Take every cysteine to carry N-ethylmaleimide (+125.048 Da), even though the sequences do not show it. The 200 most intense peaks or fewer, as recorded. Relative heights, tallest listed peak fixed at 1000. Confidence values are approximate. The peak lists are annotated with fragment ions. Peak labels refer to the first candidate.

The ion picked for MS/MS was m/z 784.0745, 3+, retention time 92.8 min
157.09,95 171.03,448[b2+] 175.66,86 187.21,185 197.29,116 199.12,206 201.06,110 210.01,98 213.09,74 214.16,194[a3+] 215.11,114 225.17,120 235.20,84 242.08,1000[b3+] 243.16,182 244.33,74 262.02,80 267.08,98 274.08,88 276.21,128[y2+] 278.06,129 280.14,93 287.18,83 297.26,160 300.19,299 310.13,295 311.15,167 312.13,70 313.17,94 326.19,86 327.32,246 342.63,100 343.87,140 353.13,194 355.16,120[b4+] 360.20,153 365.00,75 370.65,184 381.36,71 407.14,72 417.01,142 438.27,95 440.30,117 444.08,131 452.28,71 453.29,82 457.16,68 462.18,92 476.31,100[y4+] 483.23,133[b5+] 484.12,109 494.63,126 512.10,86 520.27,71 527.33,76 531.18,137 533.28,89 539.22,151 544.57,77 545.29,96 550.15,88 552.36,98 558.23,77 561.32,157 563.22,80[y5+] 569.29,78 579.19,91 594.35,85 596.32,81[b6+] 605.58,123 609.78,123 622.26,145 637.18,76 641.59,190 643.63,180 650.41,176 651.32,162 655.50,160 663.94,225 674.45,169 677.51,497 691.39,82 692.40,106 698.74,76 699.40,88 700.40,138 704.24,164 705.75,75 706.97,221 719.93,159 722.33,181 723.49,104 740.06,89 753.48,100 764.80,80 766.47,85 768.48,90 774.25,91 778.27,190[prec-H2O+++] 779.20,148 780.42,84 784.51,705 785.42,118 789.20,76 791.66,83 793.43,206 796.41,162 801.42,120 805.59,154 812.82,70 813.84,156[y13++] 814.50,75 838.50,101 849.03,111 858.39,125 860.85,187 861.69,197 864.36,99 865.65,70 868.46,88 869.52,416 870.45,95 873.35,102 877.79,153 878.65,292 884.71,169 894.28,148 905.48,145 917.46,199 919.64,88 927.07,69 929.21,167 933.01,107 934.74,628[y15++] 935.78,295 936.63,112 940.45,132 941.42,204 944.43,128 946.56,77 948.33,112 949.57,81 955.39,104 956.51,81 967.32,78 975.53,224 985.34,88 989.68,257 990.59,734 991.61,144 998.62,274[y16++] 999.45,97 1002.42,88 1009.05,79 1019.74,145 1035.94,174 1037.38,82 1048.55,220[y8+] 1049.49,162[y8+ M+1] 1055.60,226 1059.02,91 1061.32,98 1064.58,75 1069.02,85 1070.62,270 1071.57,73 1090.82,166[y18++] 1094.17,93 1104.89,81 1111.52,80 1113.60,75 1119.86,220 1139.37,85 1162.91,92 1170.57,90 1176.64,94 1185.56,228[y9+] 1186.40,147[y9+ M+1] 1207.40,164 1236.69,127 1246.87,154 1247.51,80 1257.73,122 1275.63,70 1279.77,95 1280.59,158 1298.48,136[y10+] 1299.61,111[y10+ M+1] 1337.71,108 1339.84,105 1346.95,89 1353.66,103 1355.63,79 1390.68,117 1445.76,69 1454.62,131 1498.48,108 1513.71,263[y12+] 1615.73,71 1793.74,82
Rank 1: IGALQLQLSQLHEQCSSLEK, probability 99%
Molecular formula: C101H168N28O34S
Cleavages seen: 13 of 19
Protein: RUN and FYVE domain-containing protein 1 (RUFY1, Q96T51)
Location: 530-549

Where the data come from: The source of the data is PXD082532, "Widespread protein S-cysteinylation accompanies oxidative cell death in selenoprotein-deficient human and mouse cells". Organisms in this study: Homo sapiens and Mus musculus. The sample: extract: in-gel tryptic digest. Protease used: trypsin. The instrument in this experiment was Orbitrap Fusion Lumos; ions were fragmented by HCD. Fragment m/z values are accurate only to about 0.5.